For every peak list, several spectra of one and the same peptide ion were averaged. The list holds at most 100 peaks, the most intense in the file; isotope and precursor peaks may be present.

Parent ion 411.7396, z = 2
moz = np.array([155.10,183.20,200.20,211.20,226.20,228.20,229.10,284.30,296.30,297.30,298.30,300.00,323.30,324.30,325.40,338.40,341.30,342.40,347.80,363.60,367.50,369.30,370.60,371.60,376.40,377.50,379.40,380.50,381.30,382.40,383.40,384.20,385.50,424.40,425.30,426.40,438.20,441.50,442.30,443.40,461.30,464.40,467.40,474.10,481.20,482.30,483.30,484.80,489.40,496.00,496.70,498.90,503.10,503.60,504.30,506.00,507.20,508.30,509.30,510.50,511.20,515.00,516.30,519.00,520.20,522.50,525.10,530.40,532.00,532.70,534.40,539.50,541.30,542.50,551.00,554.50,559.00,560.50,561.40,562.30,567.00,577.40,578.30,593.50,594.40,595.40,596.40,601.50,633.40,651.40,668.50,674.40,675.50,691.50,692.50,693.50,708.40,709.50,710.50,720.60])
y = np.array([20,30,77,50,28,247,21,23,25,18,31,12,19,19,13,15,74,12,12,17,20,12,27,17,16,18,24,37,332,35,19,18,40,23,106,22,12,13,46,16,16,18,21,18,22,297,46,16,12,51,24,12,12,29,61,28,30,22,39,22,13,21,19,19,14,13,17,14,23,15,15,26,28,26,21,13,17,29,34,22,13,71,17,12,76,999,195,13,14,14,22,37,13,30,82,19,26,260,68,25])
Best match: NLLTAYK
Probability correct: 95%
Modifications: none | Chemical formula: C38H63N9O11 | Cleavages seen: 4 of 6 | Protein's organism: Schizosaccharomyces pombe | Residues the ladder does not order: A5-K7
Annotated peaks: 381.30 (y3), 482.30 (y4), 595.40 (y5), 708.40 (y6), 228.20 (b2), 341.30 (b3), 442.30 (b4), 577.40 (y5-18), 691.50 (y6-17), 211.20 (b2-17), 424.40 (b4-18), 425.30 (b4-17), 200.20 (a2), 382.40 (y3 M+1), 426.40 (b4-17 M+1), 443.40 (b4 M+1), 483.30 (y4 M+1), 578.30 (y5-18 M+1), 596.40 (y5 M+1)

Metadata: The sample material stems from Schizosaccharomyces pombe. The experiment used CID for fragmentation. Low-resolution MS/MS; allow 0.5 m/z on fragment masses.